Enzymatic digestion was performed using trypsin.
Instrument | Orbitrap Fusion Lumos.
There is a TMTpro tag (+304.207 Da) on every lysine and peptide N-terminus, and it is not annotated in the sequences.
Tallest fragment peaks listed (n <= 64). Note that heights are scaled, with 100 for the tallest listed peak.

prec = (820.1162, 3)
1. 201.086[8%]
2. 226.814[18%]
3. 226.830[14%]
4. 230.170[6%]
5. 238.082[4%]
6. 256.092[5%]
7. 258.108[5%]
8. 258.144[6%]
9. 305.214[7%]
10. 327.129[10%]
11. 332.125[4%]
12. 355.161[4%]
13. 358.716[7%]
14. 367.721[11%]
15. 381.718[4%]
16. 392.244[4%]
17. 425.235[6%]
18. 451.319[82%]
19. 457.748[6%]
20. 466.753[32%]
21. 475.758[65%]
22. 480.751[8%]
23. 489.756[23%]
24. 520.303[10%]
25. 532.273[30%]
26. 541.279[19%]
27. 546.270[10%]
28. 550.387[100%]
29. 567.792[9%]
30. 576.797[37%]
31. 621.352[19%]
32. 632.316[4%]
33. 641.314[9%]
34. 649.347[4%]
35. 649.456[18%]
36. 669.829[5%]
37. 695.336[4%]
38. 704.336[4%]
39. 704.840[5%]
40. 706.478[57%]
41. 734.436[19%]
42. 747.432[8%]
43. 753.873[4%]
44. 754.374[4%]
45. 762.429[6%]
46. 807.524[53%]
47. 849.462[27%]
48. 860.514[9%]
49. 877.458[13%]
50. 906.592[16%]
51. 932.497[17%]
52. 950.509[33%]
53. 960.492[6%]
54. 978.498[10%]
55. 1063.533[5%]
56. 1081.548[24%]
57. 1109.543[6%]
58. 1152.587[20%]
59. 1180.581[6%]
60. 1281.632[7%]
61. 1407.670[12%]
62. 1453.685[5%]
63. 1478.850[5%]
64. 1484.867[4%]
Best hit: SQTLDTMAEGS(fo)VVTGVVK - fairly confident, 85%
PTMs: formylation on S11 | Chemical formula: C93[13C]14H182N22[15N]4O36S | Monoisotopic mass: 2457.3282 Da | Precursor mass error: -0.6 ppm | Share of listed intensity explained: 54% | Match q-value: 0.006 | From protein: Small ribosomal subunit protein bS1 (rpsA, Q6MP05) | Protein positions: 216-233 | Organism: Bdellovibrio bacteriovorus | Precursor neutral mass: 2457.327 Da | Order not fixed by the main ion series: G10-S11
Peak annotations:
internal AE 201.086
internal AEG 258.108
internal VTG 258.144
tag ion 305.214
internal MAE 332.125
b1 392.244
y1 451.319
b2 520.303
y2 550.387
b3 621.352
y3 649.456
y4 706.478
b4 734.436
y5 807.524
b5 849.462
y6 906.592
b6-H2O 932.497
b6 950.509
b7-H2O 1063.533
b7 1081.548
b8 1152.587
b9 1281.632
b11 1453.685